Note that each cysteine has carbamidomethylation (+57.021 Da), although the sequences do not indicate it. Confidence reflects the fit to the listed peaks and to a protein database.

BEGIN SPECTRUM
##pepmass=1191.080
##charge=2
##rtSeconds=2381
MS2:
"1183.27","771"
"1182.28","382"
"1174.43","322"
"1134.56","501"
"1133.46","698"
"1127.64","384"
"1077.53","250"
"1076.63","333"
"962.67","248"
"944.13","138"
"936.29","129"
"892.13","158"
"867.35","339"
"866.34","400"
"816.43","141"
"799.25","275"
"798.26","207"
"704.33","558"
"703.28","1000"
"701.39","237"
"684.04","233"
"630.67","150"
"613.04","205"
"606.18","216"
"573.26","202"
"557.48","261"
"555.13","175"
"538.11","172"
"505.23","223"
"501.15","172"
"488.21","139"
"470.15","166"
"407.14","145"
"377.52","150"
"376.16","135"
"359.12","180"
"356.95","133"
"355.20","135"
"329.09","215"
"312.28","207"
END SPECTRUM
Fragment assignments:
- y6, 703.28
- y10, 1133.46
- y6 iso1, 704.33
- y10 iso1, 1134.56
- y7, 866.34
- p-H2O++, 1182.28
- y9, 1076.63
- b8-NH3, 799.25
- y9 iso1, 1077.53
- y18++, 962.67
- b7, 701.39
- b7-NH3, 684.04
- y4, 505.23
- y5, 606.18
- b3, 329.09
- b8-H2O, 798.26
- b6-NH3, 613.04
- b5, 573.26
- y3-NH3, 359.12
- b5-H2O, 555.13
- b8, 816.43
- y4-NH3, 488.21
- y3, 376.16
Best hit: QAEEDGADYVGLGPIYPTETKK
Assignment confidence: uncertain, 50%
Not ruled out: QAEEDGADYVGIGPIYPTETKK - uncertain, 50%
Neutral mass: 2380.145 Da

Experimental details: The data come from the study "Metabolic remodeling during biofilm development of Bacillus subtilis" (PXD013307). The material is from Bacillus subtilis subsp. subtilis NCIB 3610 = ATCC 6051 = DSM 10. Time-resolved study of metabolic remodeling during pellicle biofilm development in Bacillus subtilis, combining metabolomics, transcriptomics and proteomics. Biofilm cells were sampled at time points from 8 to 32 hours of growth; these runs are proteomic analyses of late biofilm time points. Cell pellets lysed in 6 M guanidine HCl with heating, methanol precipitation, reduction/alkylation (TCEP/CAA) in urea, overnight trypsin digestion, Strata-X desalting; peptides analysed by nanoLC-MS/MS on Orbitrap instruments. The sample: strain: NCIB 3610; material: pellicle biofilm cells; time: 28 h. Digestion protease: trypsin. Fragmentation was done with HCD. Fragment tolerance: 0.5 m/z.